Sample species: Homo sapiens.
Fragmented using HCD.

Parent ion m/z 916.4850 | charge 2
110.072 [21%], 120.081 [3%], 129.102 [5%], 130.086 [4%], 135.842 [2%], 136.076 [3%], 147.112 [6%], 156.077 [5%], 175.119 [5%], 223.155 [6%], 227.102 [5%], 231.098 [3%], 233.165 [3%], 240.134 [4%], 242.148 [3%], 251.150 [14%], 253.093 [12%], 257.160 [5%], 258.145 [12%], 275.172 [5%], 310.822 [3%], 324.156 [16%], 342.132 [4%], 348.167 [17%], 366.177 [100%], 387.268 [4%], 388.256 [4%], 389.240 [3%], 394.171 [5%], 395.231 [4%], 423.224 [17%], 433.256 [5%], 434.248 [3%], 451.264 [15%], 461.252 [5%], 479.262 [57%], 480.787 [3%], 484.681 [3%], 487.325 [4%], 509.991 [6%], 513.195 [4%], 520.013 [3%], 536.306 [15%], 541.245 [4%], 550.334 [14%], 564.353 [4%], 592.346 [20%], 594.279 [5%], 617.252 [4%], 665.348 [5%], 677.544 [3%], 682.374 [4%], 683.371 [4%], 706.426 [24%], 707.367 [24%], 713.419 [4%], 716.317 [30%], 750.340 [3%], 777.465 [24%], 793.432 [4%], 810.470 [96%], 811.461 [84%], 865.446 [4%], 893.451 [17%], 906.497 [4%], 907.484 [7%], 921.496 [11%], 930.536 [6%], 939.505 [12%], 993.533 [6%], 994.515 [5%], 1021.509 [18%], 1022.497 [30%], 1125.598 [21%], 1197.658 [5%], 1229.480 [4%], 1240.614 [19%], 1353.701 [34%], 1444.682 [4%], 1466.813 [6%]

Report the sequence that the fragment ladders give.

The precursor at m/z 916.4850 with charge 2+ has a neutral mass of 1830.955 Da.

y series (read from the C-terminus; start 19.018, water plus a proton):
y1 147.112: +128.094 = K
y2 275.172: +128.060 = Q
y3 388.256: +113.084 = L/I
y4 487.325: +99.069 = V
y6 713.419: +226.094 = a gap that fits E + P (order open)
y7 810.470: +97.051 = P
y8 939.505: +129.035 = tentatively E
y9 1125.598: +186.093 = W
y10 1240.614: +115.016 = D
y11 1353.701: +113.087 = L/I
Between the last y ion and the whole peptide (MH+): 478.26 = residues not identified by this step

b series from the N-terminal end, starting value H+ (1.007):
b? 366.177: +365.170 = residues not identified by this step
b? 479.262: +113.085 = L/I
b? 592.346: +113.084 = L/I
b? 707.367: +115.021 = D
b? 893.451: +186.084 = W
b? 1022.497: +129.046 = tentatively E

These steps get as far as <365.170>LLDW<129.046>P<226.094>VLQK, leaving the gaps open. Any L could be I.

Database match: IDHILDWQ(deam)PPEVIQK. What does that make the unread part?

IDH accounts for the 365.170 gap (calc. 365.170).
Q(deam) accounts for the 129.046 gap (calc. 129.043).
PE accounts for the 226.094 gap (calc. 226.095).
The peptide's calculated mass is 1830.952 Da.

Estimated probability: 99%
Fragment ions: 110.072 is Imm-H | 129.102 is y1-H2O | 130.086 is y1-NH3 | 147.112 is y1 | 223.155 is int. HI-CO | 227.102 is int. Q(deam)P | 242.148 is int. IQ | 251.150 is int. HI | 253.093 is int. DH | 257.160 is y2-H2O | 258.145 is y2-NH3 | 275.172 is y2 | 324.156 is int. Q(deam)PP | 348.167 is b3-H2O | 366.177 is b3 | 388.256 is y3 | 423.224 is int. PPEV | 451.264 is a4 | 461.252 is b4-H2O | 479.262 is b4 | 487.325 is y4 | 536.306 is int. PPEVI | 564.353 is a5 | 592.346 is b5 | 707.367 is b6 | 713.419 is y6 | 810.470 is y7 | 893.451 is b7 | 907.484 is prec-H2O^2 | 921.496 is y8-H2O | 939.505 is y8 | 1022.497 is b8 | 1125.598 is y9 | 1240.614 is y10 | 1353.701 is y11 | 1466.813 is y12